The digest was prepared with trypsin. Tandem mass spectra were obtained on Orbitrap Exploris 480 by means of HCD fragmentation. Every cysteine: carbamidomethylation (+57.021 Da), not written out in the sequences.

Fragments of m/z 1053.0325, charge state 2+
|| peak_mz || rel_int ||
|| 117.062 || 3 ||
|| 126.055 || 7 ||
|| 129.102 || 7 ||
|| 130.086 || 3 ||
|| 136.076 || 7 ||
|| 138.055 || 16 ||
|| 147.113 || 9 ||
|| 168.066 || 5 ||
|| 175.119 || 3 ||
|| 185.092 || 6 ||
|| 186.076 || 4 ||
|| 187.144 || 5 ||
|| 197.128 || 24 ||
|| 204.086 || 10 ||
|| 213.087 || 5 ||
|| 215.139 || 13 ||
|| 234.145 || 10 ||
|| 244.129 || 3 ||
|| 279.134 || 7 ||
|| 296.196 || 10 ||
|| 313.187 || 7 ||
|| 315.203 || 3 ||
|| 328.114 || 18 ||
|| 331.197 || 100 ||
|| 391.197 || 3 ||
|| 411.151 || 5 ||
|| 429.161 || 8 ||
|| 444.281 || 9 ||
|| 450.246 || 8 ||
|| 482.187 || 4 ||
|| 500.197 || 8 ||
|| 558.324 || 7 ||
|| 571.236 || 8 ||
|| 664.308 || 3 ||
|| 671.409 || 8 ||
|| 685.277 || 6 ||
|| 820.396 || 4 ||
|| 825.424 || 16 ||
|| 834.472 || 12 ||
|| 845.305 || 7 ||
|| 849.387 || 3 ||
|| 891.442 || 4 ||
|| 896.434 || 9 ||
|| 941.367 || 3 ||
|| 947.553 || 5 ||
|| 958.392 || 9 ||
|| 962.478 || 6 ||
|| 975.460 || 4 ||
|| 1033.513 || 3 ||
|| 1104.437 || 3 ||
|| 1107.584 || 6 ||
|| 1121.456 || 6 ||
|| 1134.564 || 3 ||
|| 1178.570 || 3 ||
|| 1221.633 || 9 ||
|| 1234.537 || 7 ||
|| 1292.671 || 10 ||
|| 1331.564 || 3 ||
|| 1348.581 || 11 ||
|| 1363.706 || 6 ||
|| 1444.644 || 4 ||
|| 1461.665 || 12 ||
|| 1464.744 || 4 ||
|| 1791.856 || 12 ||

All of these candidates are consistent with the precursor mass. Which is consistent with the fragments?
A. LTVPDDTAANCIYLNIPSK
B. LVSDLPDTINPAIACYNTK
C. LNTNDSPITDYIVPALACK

A; LTVPDDTAANCIYLNIPSK.

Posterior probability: 99%
Labelled peaks: 129.102 [y(1)-H2O]; 130.086 [y(1)-NH3]; 136.076 [immonium Y]; 147.113 [y(1)]; 185.092 [int PS]; 187.144 [a(2)]; 197.128 [b(2)-H2O]; 213.087 [int PD]; 215.139 [b(2)]; 234.145 [y(2)]; 244.129 [int TAA]; 296.196 [b(3)-H2O]; 313.187 [y(3)-H2O]; 328.114 [int PDD]; 331.197 [y(3)]; 391.197 [int YLN]; 429.161 [int PDDT]; 444.281 [y(4)]; 500.197 [int PDDTA]; 558.324 [y(5)]; 571.236 [int PDDTAA]; 671.409 [y(6)]; 834.472 [y(7)]; 896.434 [y(16)^2+]; 947.553 [y(8)]; 1107.584 [y(9)]; 1221.633 [y(10)]; 1292.671 [y(11)]; 1363.706 [y(12)]; 1464.744 [y(13)]; 1791.856 [y(16)]